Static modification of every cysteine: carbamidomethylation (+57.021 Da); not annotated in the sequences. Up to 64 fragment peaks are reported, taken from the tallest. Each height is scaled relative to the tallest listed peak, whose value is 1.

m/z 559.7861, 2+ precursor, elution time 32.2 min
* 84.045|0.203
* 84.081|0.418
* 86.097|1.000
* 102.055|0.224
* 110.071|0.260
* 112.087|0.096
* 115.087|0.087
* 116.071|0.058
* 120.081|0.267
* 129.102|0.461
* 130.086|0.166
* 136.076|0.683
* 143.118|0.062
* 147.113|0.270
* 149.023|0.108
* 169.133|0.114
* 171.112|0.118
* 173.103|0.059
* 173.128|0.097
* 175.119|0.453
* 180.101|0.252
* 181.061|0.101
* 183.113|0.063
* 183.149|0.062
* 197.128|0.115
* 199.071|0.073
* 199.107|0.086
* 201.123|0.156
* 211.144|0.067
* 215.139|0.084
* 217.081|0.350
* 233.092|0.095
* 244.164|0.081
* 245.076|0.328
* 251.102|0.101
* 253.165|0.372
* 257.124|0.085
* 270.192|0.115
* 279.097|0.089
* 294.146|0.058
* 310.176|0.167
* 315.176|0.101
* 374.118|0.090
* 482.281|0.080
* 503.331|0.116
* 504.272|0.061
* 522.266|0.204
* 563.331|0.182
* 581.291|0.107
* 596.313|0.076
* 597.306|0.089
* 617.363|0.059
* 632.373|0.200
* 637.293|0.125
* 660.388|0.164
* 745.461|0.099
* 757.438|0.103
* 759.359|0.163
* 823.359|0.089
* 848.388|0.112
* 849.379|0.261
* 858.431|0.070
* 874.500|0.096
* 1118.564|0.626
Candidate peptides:
1. DEELESLRK (prob. 99%)
Chemical formula: C46H79N13O19; Error: -3.5 ppm; Intensity explained: 42%; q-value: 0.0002; Observed mass: 1117.558 Da
Assigned peaks: 147.11 [y1], 503.33 [y4], 632.37 [y5], 745.46 [y6], 874.50 [y7], 245.08 [b2], 374.12 [b3], 129.10 [y1-H2O], 130.09 [y1-NH3], 217.08 [a2], 1118.56 [parent], 84.05 [immonium E-H2O], 84.08 [immonium K-NH3], 86.10 [immonium L/I], 102.06 [immonium E], 112.09 [immonium R-NH3]

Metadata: The sample was prepared from Schistosoma mansoni. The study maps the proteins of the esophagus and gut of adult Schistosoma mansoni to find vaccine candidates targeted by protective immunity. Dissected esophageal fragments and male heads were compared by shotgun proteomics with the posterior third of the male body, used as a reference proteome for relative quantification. Recorded for this sample: material: male head; time: adult, 45 days after mouse infection; sex: male. Digest: trypsin.